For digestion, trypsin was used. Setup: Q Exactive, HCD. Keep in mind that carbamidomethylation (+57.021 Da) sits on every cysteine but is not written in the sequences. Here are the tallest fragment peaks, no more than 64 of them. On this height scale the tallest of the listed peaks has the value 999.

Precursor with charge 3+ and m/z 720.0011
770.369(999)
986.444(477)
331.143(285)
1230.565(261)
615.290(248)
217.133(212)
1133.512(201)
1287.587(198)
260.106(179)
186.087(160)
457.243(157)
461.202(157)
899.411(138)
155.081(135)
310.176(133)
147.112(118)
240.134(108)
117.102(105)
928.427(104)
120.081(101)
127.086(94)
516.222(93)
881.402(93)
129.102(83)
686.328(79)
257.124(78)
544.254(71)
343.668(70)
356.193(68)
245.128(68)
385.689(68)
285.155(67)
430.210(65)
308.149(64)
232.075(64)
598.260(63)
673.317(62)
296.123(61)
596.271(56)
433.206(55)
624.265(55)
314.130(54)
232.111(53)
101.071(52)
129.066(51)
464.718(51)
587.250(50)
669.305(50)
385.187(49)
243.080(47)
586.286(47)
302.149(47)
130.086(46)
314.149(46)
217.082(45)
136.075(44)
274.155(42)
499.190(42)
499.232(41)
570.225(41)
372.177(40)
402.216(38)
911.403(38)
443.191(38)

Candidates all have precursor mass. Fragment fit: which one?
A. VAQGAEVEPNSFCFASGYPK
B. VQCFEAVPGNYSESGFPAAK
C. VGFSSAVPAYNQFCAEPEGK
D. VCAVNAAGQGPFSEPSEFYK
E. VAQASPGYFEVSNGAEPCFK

Candidate D. Matched ions (b and y): 2 for A, 1 for B, 1 for C, 19 for D and 2 for E.

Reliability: 99%
Peak identities:
147.112  y(1)
310.176  y(2)
457.243  y(3)
586.286  y(4)
673.317  y(5)
770.369  y(6)
385.689  y(6)^2
899.411  y(7)
986.444  y(8)
1133.512  y(9)
1230.565  y(10)
1287.587  y(11)
260.106  b(2)
331.143  b(3)
430.210  b(4)
544.254  b(5)
615.290  b(6)
686.328  b(7)
928.427  b(10)
129.102  y(1)-H2O
130.086  y(1)-NH3
881.402  y(7)-H2O
598.260  b(6)-NH3
669.305  b(7)-NH3
911.403  b(10)-NH3
232.111  a(2)
402.216  a(4)
127.086  internal GP-CO
129.066  internal AG
155.081  internal GP
186.087  internal NA
217.082  internal SE
217.133  internal PF-CO
232.075  internal CA
245.128  internal PF
257.124  internal NAA
285.155  internal AVN
302.149  internal GPF
356.193  internal AVNA
461.202  internal PFSE
624.265  internal PSEFY
101.071  imm(Q)
120.081  imm(F)
136.075  imm(Y)